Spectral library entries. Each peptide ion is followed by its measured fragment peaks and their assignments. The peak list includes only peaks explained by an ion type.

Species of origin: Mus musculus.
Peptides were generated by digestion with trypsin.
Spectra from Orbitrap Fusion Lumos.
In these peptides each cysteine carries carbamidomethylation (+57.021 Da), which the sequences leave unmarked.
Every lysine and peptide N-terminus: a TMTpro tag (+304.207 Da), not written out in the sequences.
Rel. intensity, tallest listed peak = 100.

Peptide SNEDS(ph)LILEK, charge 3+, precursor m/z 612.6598
199.180 4 internal-LI-CO
215.138 5 internal-LE-CO
227.175 3 internal-LI
243.133 4 internal-LE
305.214 11 intact tag
392.245 7 b1
451.319 63 y1
506.288 11 b2
562.351 10 y2-H2O
580.361 59 y2
635.331 19 b3
693.445 58 y3
750.357 14 b4
806.529 6 y4
819.379 100 b5-H3PO4
932.462 82 b6-H3PO4
1045.545 8 b7-H3PO4
1143.519 3 b7
Reliability: 99%

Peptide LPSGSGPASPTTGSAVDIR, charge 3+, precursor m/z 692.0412
155.081 5 internal-GP
159.076 4 internal-AS
169.097 7 internal-PA
171.113 6 internal-AV
175.119 16 y1
185.092 4 internal-PS
199.107 4 internal-PT
256.128 10 internal-PAS
288.203 88 y2
305.214 14 intact tag
390.303 15 a1
418.298 95 b1
483.220 9 internal-PSGSGP
573.335 4 y5
584.372 7 b3-H2O
602.383 10 b3
641.394 9 b4-H2O
659.404 11 b4
660.367 9 y6
717.388 24 y7
718.441 4 a5
728.425 16 b5-H2O
746.436 20 b5
785.447 24 b6-H2O
803.458 70 b6
818.436 27 y8
882.500 5 b7-H2O
900.511 6 b7
919.484 24 y9
943.553 4 a8
971.549 7 b8
998.523 12 y10-H2O
1016.536 100 y10
1058.579 10 b9
1085.557 5 y11-H2O
1103.568 24 y11
1174.605 8 y12
Reliability: 99%

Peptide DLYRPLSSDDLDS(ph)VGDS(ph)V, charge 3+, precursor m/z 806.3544
136.075 6 imm Y
187.107 30 y2-H3PO4
302.134 16 y3-H3PO4
305.213 6 intact tag
359.155 11 y4-H3PO4
420.240 7 b1
457.132 3 y4
533.324 2 b2
835.461 5 b4-NH3
1351.714 21 b9
1466.740 100 b10
1579.824 24 b11
1677.816 6 b12-NH3
1694.852 23 b12
1763.872 64 b13-H3PO4
1862.940 15 b14-H3PO4
1919.962 13 b15-H3PO4
Reliability: 99%

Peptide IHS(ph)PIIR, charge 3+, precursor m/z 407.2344
110.071 100 imm H
112.087 3 imm R-NH3
158.092 7 y1-NH3
175.119 37 y1
183.149 14 internal-PI-CO
211.144 11 internal-PI
249.673 4 y4^2
271.176 17 y2-NH3
278.182 8 b2^2
288.203 17 y2
305.214 37 intact tag
324.228 3 internal-PII
390.303 46 a1
401.286 17 y3
417.761 4 b5-H3PO4^2
418.298 88 b1
481.313 8 y4-NH3
498.339 55 y4
555.357 4 b2
567.360 24 y5-H3PO4
624.378 15 b3-H3PO4
704.419 81 y6-H3PO4
721.430 14 b4-H3PO4
Reliability: 99%